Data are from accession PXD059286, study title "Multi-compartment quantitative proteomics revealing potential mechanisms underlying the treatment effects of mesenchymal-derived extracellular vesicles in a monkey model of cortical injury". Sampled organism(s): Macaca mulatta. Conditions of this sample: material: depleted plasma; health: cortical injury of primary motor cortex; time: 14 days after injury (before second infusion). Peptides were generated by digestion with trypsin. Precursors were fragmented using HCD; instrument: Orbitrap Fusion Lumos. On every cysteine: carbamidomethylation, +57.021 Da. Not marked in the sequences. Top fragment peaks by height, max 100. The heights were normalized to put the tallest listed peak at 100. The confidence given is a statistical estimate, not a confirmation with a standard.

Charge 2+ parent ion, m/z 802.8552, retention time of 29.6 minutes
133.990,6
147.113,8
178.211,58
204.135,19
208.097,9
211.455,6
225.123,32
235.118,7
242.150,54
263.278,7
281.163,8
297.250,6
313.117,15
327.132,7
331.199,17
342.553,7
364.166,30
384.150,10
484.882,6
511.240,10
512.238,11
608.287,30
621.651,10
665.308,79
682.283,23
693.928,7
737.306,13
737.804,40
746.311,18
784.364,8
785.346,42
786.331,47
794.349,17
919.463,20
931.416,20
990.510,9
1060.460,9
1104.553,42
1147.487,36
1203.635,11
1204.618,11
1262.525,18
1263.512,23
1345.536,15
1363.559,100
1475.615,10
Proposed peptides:
1. IQTDSEEHGPFCGK | very high, 98%
Chemical formula: C67H101N19O25S
Explained intensity: 58%
Bonds covered: 12 of 13
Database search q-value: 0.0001
Fragment ions: 147.113 [y1] | 204.135 [y2] | 364.166 [y3] | 511.240 [y4] | 608.287 [y5] | 665.308 [y6] | 931.416 [y8] | 1060.460 [y9] | 1147.487 [y10] | 1262.525 [y11] | 1363.559 [y12] | 682.283 [y12++] | 746.311 [y13++] | 242.150 [b2] | 1345.536 [y12-H2O] | 737.306 [y13-H2O++] | 737.804 [y13-NH3++] | 225.123 [b2-NH3] | 794.349 [p-NH3++]